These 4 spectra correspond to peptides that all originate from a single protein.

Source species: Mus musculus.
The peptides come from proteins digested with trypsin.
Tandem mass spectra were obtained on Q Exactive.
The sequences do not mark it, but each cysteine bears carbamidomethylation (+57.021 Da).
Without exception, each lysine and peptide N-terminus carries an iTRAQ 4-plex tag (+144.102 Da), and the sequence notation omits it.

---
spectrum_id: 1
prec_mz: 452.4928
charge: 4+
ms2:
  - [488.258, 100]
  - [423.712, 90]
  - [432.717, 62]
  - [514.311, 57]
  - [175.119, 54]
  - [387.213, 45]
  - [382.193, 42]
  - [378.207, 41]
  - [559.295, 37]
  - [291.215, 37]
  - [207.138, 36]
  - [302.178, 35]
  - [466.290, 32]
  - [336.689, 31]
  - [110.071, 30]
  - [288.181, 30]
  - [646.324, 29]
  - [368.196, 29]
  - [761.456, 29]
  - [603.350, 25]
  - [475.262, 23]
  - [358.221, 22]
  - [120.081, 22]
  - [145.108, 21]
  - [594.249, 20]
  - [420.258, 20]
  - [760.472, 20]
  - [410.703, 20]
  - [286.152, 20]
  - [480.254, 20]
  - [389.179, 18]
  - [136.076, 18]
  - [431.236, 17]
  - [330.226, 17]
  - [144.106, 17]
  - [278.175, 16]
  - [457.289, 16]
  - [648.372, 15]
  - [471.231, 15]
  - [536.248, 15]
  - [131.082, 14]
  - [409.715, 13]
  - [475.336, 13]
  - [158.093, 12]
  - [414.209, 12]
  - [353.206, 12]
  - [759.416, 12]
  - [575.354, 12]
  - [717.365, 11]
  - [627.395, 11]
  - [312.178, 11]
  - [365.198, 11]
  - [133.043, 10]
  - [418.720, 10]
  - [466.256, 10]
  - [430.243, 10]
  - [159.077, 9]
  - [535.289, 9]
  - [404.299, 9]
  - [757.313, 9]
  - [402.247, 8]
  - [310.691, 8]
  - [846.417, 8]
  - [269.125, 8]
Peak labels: imm. H = 110.071, int(AS-CO) = 131.082, imm. C(cam) = 133.043, intact tag = 145.108, y1-NH3 = 158.093, int(AS) = 159.077, y1 = 175.119, y2-NH3 = 286.152, b4 2+ = 302.178, b2 = 353.206, b5 2+ = 382.193, y3-NH3 = 414.209, b6-H2O 2+ = 423.712, y3 = 431.236, b6 2+ = 432.717, b3 = 466.290, y4-NH3 = 471.231, b7-H2O 2+ = 480.254, y4 = 488.258, y5 = 559.295, a4 = 575.354, b4 = 603.350, y6 = 646.324, y7 = 717.365, b6-H2O = 846.417
Peptide candidates:
#1 HALHCTILASAGQQR: confident

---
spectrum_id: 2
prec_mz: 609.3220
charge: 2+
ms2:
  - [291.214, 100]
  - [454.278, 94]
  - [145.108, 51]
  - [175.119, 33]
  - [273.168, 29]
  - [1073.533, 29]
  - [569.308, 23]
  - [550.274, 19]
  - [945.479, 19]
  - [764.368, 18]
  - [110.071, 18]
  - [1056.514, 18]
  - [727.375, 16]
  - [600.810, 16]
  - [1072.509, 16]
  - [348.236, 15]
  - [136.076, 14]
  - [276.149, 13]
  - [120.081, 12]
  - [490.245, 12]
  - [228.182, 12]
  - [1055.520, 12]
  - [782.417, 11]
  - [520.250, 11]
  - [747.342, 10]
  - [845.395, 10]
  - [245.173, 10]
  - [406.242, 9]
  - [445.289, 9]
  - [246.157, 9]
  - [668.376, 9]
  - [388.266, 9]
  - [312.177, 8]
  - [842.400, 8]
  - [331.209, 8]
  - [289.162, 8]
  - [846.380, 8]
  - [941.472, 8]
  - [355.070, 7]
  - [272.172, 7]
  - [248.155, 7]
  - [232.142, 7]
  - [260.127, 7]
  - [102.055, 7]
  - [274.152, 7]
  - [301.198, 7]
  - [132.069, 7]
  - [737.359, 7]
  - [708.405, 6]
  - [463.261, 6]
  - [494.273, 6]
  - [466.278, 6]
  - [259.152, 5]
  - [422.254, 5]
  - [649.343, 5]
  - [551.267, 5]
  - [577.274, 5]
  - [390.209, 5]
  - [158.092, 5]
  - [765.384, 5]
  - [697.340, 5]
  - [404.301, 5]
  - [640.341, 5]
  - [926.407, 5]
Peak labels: imm. Y = 136.076, intact tag = 145.108, a1 = 245.173, b1 = 273.168, y1 = 291.214, y2 = 454.278, b3 = 550.274, y3 = 569.308, precursor-NH3 2+ = 600.810, b4 = 649.343, y4 = 668.376, b5-NH3 = 747.342, b5 = 764.368, y5-NH3 = 765.384, y5 = 782.417, y6 = 945.479
Peptide candidates:
#1 QYNVDYK: confident

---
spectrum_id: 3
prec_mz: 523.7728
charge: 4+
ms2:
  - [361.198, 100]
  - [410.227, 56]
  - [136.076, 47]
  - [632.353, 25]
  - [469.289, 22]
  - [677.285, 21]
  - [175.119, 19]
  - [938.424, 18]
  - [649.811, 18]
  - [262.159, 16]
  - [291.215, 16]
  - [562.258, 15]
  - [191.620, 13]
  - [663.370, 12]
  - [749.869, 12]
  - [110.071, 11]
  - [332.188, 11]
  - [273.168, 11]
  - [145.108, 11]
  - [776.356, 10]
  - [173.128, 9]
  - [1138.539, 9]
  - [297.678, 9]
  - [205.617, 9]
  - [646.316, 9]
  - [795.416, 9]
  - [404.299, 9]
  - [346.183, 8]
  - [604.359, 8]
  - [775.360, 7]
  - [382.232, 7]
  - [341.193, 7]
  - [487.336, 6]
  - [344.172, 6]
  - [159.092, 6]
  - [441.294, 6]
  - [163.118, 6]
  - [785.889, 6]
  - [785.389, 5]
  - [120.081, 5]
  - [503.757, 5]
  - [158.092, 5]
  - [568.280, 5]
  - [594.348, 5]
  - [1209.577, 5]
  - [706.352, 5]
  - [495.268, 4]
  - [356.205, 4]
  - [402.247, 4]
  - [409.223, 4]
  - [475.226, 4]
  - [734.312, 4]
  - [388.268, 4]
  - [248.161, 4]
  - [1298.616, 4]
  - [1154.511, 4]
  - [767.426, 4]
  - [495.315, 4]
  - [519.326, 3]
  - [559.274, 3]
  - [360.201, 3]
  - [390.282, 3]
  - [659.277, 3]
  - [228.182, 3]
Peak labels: imm. H = 110.071, imm. Y = 136.076, intact tag = 145.108, y1-NH3 = 158.092, imm. W = 159.092, y1 = 175.119, b2 2+ = 205.617, b3 2+ = 262.159, b1 = 273.168, b4 2+ = 297.678, b5-H2O 2+ = 332.188, b5 2+ = 341.193, y2-NH3 = 344.172, y2 = 361.198, a2 = 382.232, int(EK) = 402.247, b2 = 410.227, a3 = 495.315, y6 2+ = 503.757, y7-H2O 2+ = 559.274, y7 2+ = 568.280, b4 = 594.348, int(KEED) = 646.316, y8 2+ = 649.811, b5-H2O = 663.370, y9 2+ = 706.352, y5 = 734.312, y10 2+ = 749.869, y11 2+ = 785.389, y11 2+ isotope = 785.889, y8 = 1298.616
Peptide candidates:
#1 QHLASIYEKEEDWR: confident

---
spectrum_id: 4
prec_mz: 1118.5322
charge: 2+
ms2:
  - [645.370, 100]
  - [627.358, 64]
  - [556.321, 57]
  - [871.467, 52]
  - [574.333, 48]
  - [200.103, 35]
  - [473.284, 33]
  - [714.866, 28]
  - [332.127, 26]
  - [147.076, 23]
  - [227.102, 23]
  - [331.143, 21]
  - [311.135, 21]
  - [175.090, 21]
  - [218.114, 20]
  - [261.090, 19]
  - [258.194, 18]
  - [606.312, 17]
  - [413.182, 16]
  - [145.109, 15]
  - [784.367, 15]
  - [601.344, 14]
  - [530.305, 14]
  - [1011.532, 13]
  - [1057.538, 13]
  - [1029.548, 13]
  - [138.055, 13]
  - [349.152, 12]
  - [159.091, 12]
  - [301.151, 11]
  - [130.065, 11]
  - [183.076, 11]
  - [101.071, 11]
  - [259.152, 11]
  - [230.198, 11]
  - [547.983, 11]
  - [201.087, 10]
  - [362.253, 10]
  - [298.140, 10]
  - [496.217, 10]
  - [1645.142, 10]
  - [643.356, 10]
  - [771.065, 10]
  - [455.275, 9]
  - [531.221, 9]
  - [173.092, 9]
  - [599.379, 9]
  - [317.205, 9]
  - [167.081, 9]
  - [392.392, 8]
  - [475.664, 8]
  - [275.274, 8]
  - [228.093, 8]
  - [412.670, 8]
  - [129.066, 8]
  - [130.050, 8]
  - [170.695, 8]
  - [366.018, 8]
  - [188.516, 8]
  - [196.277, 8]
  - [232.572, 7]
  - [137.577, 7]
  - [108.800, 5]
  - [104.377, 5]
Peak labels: imm. Q = 101.071, y1-H2O = 129.066, y1-NH3 = 130.050, intact tag = 145.109, y1 = 147.076, imm. W = 159.091, int(TA) = 173.092, y2-H2O = 200.103, y2-NH3 = 201.087, y2 = 218.114, int(PE) = 227.102, a1 = 230.198, b1 = 258.194, int(ME) = 261.090, int(APE) = 298.140, int(QTA) = 301.151, y3-H2O = 331.143, y3-NH3 = 332.127, y3 = 349.152, int(PEW) = 413.182, b3-H2O = 455.275, b3 = 473.284, y5-NH3 = 531.221, b4-H2O = 556.321, b4 = 574.333, b5-H2O = 627.358, b5 = 645.370, b7 = 871.467, a8 = 1029.548, b8 = 1057.538
Peptide candidates:
#1 ISQTAPEWTAQAMEAQMAQ: confident

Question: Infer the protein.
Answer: COP9 signalosome complex subunit 4 (Cops4, O88544).

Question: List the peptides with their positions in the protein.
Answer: QHLASIYEKEEDWR (108-121), QYNVDYK (138-144), HALHCTILASAGQQR (228-242), ISQTAPEWTAQAMEAQMAQ (388-406).

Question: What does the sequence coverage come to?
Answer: They cover 14% of the protein, 55 of its 406 residues.